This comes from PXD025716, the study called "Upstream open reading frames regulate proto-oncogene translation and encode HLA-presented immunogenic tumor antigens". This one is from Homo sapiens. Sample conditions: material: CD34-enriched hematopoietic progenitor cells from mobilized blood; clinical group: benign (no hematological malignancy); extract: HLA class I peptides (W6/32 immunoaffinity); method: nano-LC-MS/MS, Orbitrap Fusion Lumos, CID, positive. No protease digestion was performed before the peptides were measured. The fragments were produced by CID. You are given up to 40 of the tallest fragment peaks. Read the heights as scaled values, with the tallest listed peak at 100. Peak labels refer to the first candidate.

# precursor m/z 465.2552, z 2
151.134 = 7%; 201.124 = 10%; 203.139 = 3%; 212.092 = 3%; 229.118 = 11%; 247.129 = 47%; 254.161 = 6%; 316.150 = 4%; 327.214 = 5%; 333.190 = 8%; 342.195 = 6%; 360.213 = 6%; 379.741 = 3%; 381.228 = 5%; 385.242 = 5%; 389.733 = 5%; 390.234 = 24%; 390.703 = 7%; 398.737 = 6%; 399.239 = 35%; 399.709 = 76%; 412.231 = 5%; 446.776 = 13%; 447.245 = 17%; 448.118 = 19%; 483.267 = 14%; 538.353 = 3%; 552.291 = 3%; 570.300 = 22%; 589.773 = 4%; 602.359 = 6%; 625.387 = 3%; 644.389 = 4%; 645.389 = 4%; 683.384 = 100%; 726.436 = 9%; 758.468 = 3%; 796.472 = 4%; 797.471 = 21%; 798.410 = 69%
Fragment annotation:
int SI 201.12
y2-H2O 229.12
y2 247.13
b2 254.16
int SID 316.15
b7-H2O(2+) 333.19
b7(2+) 342.20
y3 360.21
b8-H2O(2+) 390.70
b8(2+) 399.71
b4 412.23
y4 447.25
b5 483.27
b6-H2O 552.29
b6 570.30
b7 683.38
b8 798.41
First choice: RPSAASIDL [0.99]
PTMs: none | Mass error: -2.1 ppm | Backbone bonds with an ion: 6 of 8 | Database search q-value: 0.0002 | Source protein: PML-RARA-regulated adapter molecule 1 (PRAM1, Q96QH2) | Protein's organism: Homo sapiens | Order not fixed by the main ion series: R1-P2, S3-A4